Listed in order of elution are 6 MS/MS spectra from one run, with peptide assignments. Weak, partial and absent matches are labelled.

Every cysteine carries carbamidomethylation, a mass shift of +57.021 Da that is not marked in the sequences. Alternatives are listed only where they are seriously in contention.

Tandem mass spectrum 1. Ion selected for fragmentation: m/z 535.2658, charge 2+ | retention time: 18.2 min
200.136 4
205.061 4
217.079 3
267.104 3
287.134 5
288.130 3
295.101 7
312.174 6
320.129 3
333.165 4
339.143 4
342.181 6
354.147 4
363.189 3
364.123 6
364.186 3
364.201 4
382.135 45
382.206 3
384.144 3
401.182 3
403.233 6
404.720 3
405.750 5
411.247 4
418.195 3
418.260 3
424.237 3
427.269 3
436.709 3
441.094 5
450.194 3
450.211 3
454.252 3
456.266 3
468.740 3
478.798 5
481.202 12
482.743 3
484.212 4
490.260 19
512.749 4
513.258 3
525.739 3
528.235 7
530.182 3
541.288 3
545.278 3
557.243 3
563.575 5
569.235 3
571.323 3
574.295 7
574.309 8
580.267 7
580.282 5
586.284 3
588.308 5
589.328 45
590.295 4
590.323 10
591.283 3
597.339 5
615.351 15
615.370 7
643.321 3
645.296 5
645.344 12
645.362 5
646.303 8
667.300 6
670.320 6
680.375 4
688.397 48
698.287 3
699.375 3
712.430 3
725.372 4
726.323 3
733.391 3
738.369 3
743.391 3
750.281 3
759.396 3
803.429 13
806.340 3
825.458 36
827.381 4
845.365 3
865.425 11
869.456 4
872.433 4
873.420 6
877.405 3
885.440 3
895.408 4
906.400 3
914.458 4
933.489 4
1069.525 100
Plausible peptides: unidentified

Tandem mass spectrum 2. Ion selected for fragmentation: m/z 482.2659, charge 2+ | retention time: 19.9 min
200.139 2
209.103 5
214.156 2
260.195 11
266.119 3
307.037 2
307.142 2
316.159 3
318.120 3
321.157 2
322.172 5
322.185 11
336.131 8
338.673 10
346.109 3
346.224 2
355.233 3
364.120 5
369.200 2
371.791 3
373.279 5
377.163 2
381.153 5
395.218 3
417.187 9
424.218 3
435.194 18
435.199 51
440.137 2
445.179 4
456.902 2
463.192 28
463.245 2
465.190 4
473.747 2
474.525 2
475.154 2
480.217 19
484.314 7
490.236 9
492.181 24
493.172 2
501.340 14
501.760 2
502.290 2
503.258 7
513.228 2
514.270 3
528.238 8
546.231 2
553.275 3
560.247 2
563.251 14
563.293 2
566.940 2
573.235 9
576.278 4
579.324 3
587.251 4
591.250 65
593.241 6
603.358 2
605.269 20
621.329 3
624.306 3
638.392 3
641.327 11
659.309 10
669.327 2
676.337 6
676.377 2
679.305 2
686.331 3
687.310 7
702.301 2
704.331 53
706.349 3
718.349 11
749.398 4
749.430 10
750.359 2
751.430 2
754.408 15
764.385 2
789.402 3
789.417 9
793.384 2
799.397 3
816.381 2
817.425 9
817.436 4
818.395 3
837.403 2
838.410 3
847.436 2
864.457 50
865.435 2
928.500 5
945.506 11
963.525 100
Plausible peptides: unassigned

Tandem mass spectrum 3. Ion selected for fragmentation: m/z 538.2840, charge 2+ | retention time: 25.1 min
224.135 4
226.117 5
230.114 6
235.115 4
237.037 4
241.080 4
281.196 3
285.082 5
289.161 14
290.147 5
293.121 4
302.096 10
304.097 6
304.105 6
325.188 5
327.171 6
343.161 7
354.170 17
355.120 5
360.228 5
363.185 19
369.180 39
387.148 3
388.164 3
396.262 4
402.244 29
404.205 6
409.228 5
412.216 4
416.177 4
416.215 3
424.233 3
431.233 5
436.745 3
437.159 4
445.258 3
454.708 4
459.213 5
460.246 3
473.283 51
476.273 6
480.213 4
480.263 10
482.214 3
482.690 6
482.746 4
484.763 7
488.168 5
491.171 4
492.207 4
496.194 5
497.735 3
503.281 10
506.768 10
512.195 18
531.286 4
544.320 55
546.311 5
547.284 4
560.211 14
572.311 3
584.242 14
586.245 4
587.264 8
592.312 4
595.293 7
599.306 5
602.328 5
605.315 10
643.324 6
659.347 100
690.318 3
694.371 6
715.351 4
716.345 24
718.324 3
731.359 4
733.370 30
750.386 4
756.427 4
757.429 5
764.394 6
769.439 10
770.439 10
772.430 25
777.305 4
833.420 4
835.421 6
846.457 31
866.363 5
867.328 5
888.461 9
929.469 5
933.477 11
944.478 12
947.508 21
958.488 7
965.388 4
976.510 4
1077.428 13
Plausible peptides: none found

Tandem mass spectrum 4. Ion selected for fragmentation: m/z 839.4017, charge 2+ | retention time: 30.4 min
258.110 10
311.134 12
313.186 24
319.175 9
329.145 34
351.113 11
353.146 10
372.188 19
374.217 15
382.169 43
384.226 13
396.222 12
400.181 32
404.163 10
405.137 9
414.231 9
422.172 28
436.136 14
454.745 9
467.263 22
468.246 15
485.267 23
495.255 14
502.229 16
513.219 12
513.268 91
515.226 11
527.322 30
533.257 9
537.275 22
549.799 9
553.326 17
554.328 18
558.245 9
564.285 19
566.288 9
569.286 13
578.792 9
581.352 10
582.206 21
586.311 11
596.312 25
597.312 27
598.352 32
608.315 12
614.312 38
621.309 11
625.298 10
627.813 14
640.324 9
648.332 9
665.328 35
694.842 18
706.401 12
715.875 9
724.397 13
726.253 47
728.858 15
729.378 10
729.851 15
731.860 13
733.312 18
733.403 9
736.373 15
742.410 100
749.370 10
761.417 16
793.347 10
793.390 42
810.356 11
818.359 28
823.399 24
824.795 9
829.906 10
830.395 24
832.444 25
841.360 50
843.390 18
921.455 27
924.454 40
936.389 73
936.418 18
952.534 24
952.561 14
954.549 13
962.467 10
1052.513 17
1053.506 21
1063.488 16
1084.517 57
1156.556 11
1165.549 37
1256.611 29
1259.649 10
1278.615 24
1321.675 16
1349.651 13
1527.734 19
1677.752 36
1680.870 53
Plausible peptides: none found
A peptide near this m/z would explain some peaks: GYIYQQTSATGAFNR (2+), giving 564.285 -> y5, 625.298 -> b5, 736.373 -> y7, 924.454 -> y9, 1052.513 -> y10

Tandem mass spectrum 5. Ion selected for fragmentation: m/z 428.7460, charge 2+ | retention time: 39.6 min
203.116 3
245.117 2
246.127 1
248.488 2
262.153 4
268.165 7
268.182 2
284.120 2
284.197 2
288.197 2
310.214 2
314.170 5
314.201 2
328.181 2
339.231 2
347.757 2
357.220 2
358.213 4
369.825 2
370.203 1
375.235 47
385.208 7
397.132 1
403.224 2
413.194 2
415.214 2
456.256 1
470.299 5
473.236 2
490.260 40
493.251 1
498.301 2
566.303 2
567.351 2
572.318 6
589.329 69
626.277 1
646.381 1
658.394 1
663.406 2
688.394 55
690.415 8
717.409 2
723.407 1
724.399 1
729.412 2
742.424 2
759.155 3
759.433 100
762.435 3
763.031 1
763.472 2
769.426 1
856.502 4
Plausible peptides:
1. LPGVSIDR (very weak)
Fragment assignments: 268.165 -> b3, 403.224 -> y3, 415.214 -> int(VSID), 473.236 -> y4-NH3, 490.260 -> y4, 567.351 -> b6, 589.329 -> y5

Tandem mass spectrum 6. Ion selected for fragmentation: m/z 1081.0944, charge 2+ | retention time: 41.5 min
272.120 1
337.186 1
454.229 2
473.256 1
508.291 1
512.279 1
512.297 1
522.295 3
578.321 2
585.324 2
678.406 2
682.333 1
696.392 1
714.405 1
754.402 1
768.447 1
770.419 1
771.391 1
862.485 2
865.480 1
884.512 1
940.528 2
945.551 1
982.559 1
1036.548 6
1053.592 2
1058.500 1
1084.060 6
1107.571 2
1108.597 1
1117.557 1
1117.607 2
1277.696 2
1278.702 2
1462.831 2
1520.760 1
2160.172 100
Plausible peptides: not identified
A peptide near this m/z would explain some peaks: AEASLINALGLAPGQEITHVR (2+), giving 512.297 -> y4, 585.324 -> b6, 1036.548 -> y9, 1053.592 -> b11, 1277.696 -> y12, 1278.702 -> b14

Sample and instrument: The biological material was derived from Caulobacter vibrioides NA1000. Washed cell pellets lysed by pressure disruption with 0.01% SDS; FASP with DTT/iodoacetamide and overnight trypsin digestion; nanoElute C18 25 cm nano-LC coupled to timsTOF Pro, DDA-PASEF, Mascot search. Recorded for this sample: strain: NA1000; material: whole cells. Proteolysis: trypsin. Spectra from timsTOF Pro.